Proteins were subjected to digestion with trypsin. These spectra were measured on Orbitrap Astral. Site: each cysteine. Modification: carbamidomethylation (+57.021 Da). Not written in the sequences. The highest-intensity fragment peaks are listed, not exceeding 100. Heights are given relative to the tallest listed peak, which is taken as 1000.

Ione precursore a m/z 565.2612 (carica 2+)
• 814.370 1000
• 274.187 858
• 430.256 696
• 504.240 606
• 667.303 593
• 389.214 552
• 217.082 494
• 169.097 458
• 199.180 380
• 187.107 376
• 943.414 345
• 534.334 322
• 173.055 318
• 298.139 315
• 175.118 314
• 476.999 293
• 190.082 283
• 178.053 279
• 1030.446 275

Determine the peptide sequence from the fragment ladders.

The precursor m/z of 565.2612 at charge 2+ translates to a neutral mass of 1128.508 Da.

The y series is read from the C-terminus and starts from water plus a proton (19.018):
y1 175.118: +156.100 = R
y2 274.187: +99.069 = V
y3 389.214: +115.027 = a gap consistent with D
y4 504.240: +115.026 = D
y5 667.303: +163.063 = Y
y6 814.370: +147.067 = F
y7 943.414: +129.044 = E
y8 1030.446: +87.032 = S
Remaining mass between the last y ion and MH+: 99.07 = V

The steps fix VSEFYD<gap 115.027>VR, where a mass stands for residues that they leave open.

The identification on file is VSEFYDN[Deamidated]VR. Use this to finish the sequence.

N[Deamidated] accounts for the 115.027 gap (calc. 115.027).
The whole peptide comes to 1128.509 Da, against 1128.508 measured.

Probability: 0.99
Assigned peaks: 169.097 is b2-H2O, 175.118 is y1, 187.107 is b2, 217.082 is int(SE), 274.187 is y2, 298.139 is b3-H2O, 389.214 is y3, 504.240 is y4, 667.303 is y5, 814.370 is y6, 943.414 is y7, 1030.446 is y8